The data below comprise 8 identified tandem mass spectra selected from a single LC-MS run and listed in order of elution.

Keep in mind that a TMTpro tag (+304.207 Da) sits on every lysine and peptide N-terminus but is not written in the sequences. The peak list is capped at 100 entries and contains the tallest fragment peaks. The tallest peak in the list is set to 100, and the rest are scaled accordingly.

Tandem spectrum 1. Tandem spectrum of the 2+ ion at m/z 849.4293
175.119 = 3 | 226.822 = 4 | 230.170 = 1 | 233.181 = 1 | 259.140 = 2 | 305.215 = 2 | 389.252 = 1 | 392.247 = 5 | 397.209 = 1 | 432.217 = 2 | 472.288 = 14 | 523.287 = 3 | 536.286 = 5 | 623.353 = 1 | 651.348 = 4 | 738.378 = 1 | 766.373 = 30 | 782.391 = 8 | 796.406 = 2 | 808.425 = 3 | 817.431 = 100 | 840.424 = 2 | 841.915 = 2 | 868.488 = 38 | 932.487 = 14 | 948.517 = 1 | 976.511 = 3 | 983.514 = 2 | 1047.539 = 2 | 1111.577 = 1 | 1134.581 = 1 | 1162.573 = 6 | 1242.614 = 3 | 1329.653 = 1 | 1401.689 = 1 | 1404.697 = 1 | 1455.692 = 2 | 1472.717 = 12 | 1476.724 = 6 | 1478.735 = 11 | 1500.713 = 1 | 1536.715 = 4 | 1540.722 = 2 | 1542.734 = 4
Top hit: SMQDPIADM(ox)LTR
Certainty: 0.99
Modifications: oxidation on M9
Marked peaks: 175.119 = y_1, 259.140 = y_2-NH3, 305.215 = intact tag, 389.252 = y_3, 392.247 = b_1, 397.209 = int(DPIA), 472.288 = y_4-CH4SO, 523.287 = b_2, 536.286 = y_4, 623.353 = a_3, 651.348 = b_3, 738.378 = a_4, 766.373 = b_4, 817.431 = y_7-H2O, 840.424 = precursor-H2O^2, 868.488 = y_8-CH4SO, 932.487 = y_8, 948.517 = a_6, 976.511 = b_6, 983.514 = y_9-CH4SO, 1047.539 = b_7, 1111.577 = y_10-CH4SO, 1134.581 = a_8, 1162.573 = b_8, 1242.614 = y_11-CH4SO

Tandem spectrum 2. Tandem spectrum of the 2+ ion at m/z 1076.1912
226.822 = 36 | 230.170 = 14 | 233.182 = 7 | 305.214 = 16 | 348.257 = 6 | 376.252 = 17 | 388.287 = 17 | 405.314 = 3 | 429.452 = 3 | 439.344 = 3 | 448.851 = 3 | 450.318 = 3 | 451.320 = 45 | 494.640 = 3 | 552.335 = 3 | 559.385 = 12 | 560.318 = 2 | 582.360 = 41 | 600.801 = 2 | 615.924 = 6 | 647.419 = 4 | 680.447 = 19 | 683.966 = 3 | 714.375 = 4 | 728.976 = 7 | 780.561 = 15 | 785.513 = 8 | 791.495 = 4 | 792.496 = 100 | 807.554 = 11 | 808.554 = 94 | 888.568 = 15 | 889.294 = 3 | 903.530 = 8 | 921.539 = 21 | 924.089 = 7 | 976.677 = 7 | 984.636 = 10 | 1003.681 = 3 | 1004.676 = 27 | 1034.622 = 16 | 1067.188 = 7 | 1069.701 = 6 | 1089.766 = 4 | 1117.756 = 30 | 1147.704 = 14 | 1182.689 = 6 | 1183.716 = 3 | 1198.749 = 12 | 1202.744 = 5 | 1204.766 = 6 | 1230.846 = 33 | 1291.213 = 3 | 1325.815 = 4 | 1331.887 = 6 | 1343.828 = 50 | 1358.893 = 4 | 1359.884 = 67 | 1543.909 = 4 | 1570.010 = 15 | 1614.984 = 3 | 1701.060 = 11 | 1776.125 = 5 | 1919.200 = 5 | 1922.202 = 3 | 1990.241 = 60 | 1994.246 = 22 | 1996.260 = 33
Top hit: AKPVLLEPIMK
Certainty: 0.99
Modifications: only the fixed ones
Marked peaks: 305.214 = intact tag, 348.257 = a_1, 376.252 = b_1, 451.320 = y_1, 552.335 = int(PVLLE), 559.385 = b_5^2, 582.360 = y_2, 615.924 = b_6^2, 680.447 = b_7^2, 728.976 = b_8^2, 780.561 = a_2, 785.513 = b_9^2, 792.496 = y_4, 808.554 = b_2, 888.568 = y_10^2, 903.530 = y_5-H2O, 921.539 = y_5, 976.677 = a_4, 1004.676 = b_4, 1034.622 = y_6, 1067.188 = precursor-H2O^2, 1089.766 = a_5, 1117.756 = b_5, 1147.704 = y_7, 1230.846 = b_6, 1325.815 = y_9-H2O, 1331.887 = a_7, 1343.828 = y_9, 1359.884 = b_7, 1570.010 = b_9, 1701.060 = b_10, 1776.125 = y_10

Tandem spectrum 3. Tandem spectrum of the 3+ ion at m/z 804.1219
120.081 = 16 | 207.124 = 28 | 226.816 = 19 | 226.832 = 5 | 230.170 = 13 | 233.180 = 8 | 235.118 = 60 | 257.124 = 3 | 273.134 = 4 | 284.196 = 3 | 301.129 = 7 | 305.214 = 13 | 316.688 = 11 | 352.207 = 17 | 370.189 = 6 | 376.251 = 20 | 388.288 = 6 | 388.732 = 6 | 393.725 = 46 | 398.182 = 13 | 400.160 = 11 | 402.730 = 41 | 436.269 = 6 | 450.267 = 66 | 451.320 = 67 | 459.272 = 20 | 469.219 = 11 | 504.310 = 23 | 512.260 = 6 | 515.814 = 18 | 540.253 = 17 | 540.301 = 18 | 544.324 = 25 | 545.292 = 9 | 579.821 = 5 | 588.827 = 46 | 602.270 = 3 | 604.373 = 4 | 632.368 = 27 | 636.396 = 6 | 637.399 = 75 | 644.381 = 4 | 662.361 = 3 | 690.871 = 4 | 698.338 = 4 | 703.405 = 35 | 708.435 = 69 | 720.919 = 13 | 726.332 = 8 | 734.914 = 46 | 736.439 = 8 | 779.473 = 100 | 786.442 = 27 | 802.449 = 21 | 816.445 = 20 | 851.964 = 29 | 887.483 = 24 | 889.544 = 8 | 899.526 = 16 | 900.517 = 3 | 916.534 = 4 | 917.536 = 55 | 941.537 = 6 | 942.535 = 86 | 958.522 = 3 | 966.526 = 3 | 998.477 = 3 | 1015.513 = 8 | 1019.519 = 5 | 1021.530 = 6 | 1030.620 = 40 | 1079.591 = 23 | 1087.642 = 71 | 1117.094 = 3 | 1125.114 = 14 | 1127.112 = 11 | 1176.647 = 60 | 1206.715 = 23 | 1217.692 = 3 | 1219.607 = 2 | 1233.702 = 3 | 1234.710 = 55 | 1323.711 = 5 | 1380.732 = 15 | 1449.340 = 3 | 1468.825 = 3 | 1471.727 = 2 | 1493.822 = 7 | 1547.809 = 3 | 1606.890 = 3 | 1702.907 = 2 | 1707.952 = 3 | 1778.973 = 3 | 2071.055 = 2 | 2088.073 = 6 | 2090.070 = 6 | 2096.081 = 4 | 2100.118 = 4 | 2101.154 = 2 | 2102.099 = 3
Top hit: AQQATLLGFPHYAAWK
Certainty: 0.99
Modifications: only the fixed ones
Marked peaks: 120.081 = imm. F, 207.124 = int(PH-CO), 235.118 = int(PH), 257.124 = int(QQ), 273.134 = int(HY-CO), 284.196 = int(LLG), 301.129 = int(HY), 305.214 = intact tag, 376.251 = b_1, 398.182 = int(PHY), 451.320 = y_1, 469.219 = int(PHYA), 504.310 = b_2, 540.253 = int(PHYAA), 540.301 = y_6^2, 588.827 = y_7^2, 604.373 = a_3, 632.368 = b_3, 637.399 = y_2, 662.361 = y_8^2, 690.871 = y_9^2, 703.405 = b_4, 708.435 = y_3, 726.332 = int(PHYAAW), 734.914 = b_11^2, 779.473 = y_4, 786.442 = b_5-H2O, 816.445 = b_12^2, 851.964 = b_13^2, 887.483 = b_14^2, 889.544 = a_6, 899.526 = b_6-H2O, 900.517 = b_6-NH3, 917.536 = b_6, 942.535 = y_5, 1030.620 = b_7, 1079.591 = y_6, 1087.642 = b_8, 1176.647 = y_7, 1206.715 = a_9, 1217.692 = b_9-NH3, 1234.710 = b_9, 1323.711 = y_8, 1380.732 = y_9, 1468.825 = b_11, 1493.822 = y_10, 1606.890 = y_11, 1702.907 = b_13, 1707.952 = y_12, 1778.973 = y_13

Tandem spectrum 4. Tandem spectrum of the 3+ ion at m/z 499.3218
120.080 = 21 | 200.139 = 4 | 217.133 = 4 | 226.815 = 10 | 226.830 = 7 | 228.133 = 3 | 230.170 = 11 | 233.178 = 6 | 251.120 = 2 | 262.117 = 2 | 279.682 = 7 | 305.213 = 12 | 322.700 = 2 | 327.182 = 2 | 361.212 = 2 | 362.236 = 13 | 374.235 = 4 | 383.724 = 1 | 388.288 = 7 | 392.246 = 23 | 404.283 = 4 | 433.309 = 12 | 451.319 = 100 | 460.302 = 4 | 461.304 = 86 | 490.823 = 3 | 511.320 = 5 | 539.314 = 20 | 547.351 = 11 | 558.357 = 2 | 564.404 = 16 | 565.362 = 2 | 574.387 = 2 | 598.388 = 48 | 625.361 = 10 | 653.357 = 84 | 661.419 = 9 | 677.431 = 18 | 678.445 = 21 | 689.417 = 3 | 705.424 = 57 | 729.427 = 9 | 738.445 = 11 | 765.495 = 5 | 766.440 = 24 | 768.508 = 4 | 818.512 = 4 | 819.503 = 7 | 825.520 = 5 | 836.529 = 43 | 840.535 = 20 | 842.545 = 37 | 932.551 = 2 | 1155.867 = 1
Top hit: GVPFINLK
Certainty: 0.99
Modifications: only the fixed ones
Marked peaks: 120.080 = imm. F, 200.139 = int(IN-CO), 228.133 = int(IN), 305.213 = intact tag, 362.236 = b_1, 433.309 = a_2, 451.319 = y_1, 461.304 = b_2, 558.357 = b_3, 564.404 = y_2, 661.419 = y_3-NH3, 677.431 = a_4, 678.445 = y_3, 705.424 = b_4, 818.512 = b_5, 932.551 = b_6

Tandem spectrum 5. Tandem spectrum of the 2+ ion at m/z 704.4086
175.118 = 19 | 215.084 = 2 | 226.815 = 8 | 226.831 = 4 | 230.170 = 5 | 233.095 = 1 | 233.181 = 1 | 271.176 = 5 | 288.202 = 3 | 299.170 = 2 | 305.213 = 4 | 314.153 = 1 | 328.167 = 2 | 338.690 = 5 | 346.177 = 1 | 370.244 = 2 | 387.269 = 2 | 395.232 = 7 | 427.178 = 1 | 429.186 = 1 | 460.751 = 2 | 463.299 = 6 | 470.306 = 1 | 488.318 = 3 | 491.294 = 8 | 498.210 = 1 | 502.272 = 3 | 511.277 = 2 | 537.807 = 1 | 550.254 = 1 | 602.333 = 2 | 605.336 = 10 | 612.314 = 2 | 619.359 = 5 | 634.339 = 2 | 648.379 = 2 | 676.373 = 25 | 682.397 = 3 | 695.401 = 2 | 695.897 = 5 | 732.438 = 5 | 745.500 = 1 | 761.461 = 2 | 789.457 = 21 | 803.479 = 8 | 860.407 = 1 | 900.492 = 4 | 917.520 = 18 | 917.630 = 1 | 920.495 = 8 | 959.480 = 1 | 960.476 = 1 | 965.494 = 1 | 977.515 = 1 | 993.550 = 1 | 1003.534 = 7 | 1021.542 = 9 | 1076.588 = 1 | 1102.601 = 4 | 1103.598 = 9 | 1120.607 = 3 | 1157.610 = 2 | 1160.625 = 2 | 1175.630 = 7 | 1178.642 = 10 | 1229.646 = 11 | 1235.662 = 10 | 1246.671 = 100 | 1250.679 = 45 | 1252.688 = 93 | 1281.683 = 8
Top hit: WNAIMTVLR
Certainty: 0.99
Modifications: only the fixed ones
Marked peaks: 175.118 = y_1, 271.176 = y_2-NH3, 288.202 = y_2, 299.170 = int(NAI), 305.213 = intact tag, 328.167 = int(IMT-H2O), 346.177 = int(IMT), 370.244 = y_3-NH3, 387.269 = y_3, 463.299 = a_1, 470.306 = y_4-H2O, 488.318 = y_4, 491.294 = b_1, 602.333 = y_5-NH3, 605.336 = b_2, 619.359 = y_5, 648.379 = a_3, 676.373 = b_3, 695.401 = precursor-H2O^2, 695.897 = precursor-NH3^2, 732.438 = y_6, 761.461 = a_4, 789.457 = b_4, 803.479 = y_7, 900.492 = y_8-NH3, 917.520 = y_8, 920.495 = b_5, 993.550 = a_6, 1003.534 = b_6-H2O, 1021.542 = b_6, 1102.601 = b_7-H2O, 1120.607 = b_7

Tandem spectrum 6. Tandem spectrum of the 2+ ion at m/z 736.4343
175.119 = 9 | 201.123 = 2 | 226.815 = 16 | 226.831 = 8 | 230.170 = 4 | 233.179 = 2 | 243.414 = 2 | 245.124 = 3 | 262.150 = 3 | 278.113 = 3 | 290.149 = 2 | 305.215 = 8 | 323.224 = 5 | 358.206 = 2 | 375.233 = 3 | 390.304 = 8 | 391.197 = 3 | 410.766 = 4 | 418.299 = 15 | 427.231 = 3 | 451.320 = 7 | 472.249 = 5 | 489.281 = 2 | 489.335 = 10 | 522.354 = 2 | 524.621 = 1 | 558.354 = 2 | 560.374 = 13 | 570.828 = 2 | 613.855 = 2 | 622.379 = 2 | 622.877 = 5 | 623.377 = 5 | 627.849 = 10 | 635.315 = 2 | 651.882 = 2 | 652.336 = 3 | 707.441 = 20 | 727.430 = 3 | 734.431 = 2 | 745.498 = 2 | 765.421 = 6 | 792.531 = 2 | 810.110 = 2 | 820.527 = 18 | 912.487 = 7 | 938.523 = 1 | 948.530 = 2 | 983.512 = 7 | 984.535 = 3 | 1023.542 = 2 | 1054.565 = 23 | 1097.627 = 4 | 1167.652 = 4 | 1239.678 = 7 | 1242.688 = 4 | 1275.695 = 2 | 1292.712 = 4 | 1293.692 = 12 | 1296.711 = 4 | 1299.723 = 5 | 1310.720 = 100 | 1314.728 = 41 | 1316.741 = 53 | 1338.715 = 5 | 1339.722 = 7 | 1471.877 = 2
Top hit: LAAFIYNLSR
Certainty: 0.99
Modifications: only the fixed ones
Marked peaks: 175.119 = y_1, 245.124 = y_2-NH3, 262.150 = y_2, 290.149 = int(AAF), 305.215 = intact tag, 358.206 = y_3-NH3, 375.233 = y_3, 390.304 = a_1, 391.197 = int(IYN), 418.299 = b_1, 472.249 = y_4-NH3, 489.281 = y_4, 489.335 = b_2, 560.374 = b_3, 635.315 = y_5-NH3, 652.336 = y_5, 707.441 = b_4, 727.430 = precursor-H2O^2, 765.421 = y_6, 792.531 = a_5, 820.527 = b_5, 912.487 = y_7, 983.512 = y_8, 1054.565 = y_9, 1097.627 = b_7

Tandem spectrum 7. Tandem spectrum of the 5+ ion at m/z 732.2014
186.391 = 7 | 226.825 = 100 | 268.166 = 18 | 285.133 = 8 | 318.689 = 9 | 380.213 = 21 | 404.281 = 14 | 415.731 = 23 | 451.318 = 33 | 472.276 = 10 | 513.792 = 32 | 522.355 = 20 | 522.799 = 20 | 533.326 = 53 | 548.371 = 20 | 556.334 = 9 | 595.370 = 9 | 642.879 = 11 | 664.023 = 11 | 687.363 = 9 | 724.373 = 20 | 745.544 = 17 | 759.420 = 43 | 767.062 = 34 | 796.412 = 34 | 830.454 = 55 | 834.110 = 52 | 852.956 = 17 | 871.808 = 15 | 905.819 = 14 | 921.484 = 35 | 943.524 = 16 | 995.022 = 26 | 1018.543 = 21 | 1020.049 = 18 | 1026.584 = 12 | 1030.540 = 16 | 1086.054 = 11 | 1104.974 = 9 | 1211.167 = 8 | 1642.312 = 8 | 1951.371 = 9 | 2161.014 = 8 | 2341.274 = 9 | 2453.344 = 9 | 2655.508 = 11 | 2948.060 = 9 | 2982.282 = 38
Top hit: VEPEALTLLAQQAFHDASFMLRPAHQK
Certainty: 0.99
Modifications: only the fixed ones
Marked peaks: 285.133 = int(FH), 404.281 = b_1, 451.318 = y_1, 533.326 = b_2, 642.879 = y_8^2, 687.363 = y_15^3, 759.420 = b_4, 796.412 = y_18^3, 830.454 = b_5, 834.110 = y_19^3, 852.956 = y_12^2, 871.808 = y_20^3, 921.484 = y_13^2, 995.022 = y_14^2, 1026.584 = b_7-H2O, 1030.540 = y_15^2, 1086.054 = y_16-NH3^2

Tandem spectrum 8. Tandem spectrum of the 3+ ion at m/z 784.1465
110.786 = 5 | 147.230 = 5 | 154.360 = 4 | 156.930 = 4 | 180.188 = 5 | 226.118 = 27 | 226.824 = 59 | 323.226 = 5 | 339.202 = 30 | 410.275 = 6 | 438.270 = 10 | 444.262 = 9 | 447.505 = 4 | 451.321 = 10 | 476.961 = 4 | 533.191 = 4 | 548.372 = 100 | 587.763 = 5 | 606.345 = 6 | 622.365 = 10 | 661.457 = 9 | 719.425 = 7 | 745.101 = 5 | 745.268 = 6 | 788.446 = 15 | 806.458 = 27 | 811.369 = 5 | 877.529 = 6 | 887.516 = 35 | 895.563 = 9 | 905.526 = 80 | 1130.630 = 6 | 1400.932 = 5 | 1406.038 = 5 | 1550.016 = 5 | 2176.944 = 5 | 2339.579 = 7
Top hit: VSDLSVPQLVLSFIPK
Certainty: 0.99
Modifications: only the fixed ones
Marked peaks: 226.118 = int(PQ), 339.202 = int(PQL), 438.270 = int(VPQL), 451.321 = y_1, 548.372 = y_2, 606.345 = b_3, 661.457 = y_3, 719.425 = b_4, 788.446 = b_5-H2O, 806.458 = b_5, 877.529 = a_6, 887.516 = b_6-H2O, 895.563 = y_5, 905.526 = b_6, 1130.630 = b_8

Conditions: Protein digestion was performed with trypsin. Recorded on Orbitrap Fusion Lumos.